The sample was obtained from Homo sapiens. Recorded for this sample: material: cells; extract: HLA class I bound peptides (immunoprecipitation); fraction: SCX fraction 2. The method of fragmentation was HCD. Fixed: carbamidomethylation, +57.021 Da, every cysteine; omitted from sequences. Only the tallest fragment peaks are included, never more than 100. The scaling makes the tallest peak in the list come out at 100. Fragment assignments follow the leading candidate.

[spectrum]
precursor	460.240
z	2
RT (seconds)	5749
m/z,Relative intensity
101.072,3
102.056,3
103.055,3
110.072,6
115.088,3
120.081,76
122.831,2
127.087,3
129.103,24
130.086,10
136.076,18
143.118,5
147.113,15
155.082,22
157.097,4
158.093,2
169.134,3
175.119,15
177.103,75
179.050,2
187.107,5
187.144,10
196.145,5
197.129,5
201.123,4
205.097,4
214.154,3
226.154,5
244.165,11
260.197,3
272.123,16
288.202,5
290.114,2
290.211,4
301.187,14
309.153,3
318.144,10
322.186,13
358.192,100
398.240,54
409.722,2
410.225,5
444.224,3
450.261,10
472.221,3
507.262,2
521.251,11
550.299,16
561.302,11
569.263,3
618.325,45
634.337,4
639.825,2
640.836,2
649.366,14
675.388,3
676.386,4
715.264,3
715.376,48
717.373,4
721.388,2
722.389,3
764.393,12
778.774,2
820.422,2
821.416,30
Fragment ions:
m/z 120.081: Imm-F
m/z 127.087: internal-PG-CO
m/z 129.103: y1-H2O
m/z 130.086: y1-NH3
m/z 136.076: Imm-Y
m/z 147.113: y1
m/z 155.082: internal-PG
m/z 177.103: a2
m/z 205.097: b2
m/z 226.154: y2-H2O
m/z 244.165: y2
m/z 301.187: y3
m/z 318.144: internal-PGY
m/z 358.192: y7++
m/z 398.240: y4
m/z 472.221: internal-PGYPG
m/z 561.302: y5
m/z 618.325: y6
m/z 715.376: y7
Candidate: GFPGYPGPK (90%)
Monoisotopic mass: 918.4600 Da | Share of listed intensity explained: 67% | Backbone bonds with an ion: 7 of 8